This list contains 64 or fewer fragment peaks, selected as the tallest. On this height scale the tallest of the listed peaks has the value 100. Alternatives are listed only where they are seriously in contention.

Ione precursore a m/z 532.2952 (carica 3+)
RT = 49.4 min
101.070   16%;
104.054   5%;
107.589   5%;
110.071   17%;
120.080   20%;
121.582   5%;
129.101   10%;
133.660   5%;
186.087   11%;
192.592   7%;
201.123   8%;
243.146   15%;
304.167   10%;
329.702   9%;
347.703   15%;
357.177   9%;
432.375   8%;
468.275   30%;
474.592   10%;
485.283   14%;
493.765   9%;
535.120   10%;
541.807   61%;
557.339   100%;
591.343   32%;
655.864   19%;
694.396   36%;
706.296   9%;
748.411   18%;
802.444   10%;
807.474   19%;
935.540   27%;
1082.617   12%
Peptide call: VGQEVFGALHPTALR
Match confidence: 99%
Share of listed intensity explained: 78%; Bonds covered: 8 of 14; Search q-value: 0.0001
Fragment matches: y5 (557.34), y10(2+) (541.81), y6 (694.40), y11(2+) (591.34), y9(2+) (468.28), y9 (935.54), immonium F (120.08), y7 (807.47), y12(2+) (655.86), y14(2+) (748.41), immonium H (110.07), immonium Q (101.07), y6(2+) (347.70), y10 (1082.62), internal GQ (186.09), internal VFG (304.17), a2 (129.10), internal QEV (357.18)

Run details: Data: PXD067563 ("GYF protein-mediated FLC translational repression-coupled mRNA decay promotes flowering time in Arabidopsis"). Species of origin: Arabidopsis thaliana. The sample: material: seedlings; time: 1 week old; genotype: wild type; treatment: GFP-Trap pull-down; extract: GFP-Trap immunoprecipitate, on-bead digest. The enzyme used for digestion was trypsin. Instrument: Orbitrap Eclipse; fragmentation: HCD.